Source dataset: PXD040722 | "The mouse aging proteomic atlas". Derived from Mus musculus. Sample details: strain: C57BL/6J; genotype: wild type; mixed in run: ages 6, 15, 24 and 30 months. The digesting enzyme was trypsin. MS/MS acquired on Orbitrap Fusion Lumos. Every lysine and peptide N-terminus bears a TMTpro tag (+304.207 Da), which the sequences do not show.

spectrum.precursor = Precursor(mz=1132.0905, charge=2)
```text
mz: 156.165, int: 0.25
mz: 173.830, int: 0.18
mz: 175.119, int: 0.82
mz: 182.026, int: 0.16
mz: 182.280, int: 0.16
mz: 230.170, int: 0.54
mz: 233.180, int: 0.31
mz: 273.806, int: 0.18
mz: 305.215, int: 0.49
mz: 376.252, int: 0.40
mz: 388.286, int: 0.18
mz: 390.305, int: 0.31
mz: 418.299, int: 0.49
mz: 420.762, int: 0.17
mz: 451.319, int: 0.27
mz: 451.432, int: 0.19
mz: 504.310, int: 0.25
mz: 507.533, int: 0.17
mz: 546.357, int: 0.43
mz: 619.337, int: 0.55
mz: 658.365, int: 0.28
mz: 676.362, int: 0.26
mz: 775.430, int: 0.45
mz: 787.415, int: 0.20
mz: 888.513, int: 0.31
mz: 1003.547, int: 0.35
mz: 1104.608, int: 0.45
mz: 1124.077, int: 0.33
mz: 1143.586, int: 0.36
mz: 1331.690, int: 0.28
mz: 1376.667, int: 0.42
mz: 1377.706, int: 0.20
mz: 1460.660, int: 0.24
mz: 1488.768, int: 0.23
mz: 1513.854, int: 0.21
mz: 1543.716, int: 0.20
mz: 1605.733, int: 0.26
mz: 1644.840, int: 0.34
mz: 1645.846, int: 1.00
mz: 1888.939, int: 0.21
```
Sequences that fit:
- AQDGVINEEALSVTELDR	99%
Modifications: only the fixed ones
Elemental formula: C89[13C]7H160N24[15N]2O36
Calculated mass: 2262.1664 Da
Precursor error: +0.0 ppm
Share of listed intensity explained: 36%
Backbone bonds with an ion: 9 of 17
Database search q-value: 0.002
Protein's organism: Mus musculus
Neutral mass: 2262.166 Da
Residues whose order the peaks leave open: N7-E9, L11-D17
Interpreted peaks:
mz,ion
175.119,y1
305.215,cleaved tag
376.252,b1
504.310,b2
619.337,b3
676.362,b4
775.430,b5
888.513,b6
1003.547,y9
1331.690,b10
1488.768,y13
1644.840,y15